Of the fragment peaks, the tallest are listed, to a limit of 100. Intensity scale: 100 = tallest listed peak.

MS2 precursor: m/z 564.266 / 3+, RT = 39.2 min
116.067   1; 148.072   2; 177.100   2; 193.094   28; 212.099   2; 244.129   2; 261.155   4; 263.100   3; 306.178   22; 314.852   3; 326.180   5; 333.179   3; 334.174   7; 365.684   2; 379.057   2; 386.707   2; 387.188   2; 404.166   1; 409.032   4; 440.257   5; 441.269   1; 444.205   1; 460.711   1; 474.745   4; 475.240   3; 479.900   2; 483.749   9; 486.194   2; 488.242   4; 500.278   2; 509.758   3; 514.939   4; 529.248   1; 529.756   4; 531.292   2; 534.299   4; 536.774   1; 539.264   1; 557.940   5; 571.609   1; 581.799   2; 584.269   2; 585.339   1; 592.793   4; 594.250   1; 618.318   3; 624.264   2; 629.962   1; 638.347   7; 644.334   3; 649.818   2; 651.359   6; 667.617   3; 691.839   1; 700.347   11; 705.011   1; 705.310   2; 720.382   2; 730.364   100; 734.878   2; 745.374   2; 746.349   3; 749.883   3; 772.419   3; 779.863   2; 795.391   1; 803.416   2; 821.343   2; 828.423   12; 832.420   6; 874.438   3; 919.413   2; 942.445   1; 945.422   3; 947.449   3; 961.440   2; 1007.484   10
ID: HHEVVGIVDGEEENK
Confidence: 80%
Precursor neutral mass: 1689.776 Da
Marked peaks:
* 244.129 = y2-NH3
* 261.155 = y2
* 386.707 = b7^2
* 404.166 = b3
* 644.334 = y12^2
* 700.347 = y13-NH3^2
* 705.310 = y6
* 772.419 = b7
* 919.413 = y8

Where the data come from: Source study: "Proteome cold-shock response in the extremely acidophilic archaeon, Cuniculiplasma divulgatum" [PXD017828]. The sample is from Cuniculiplasma divulgatum. The sample: strain: S5 (JCM 30642T); material: cells; medium: modified DSMZ medium 88. Protein digestion was performed with trypsin.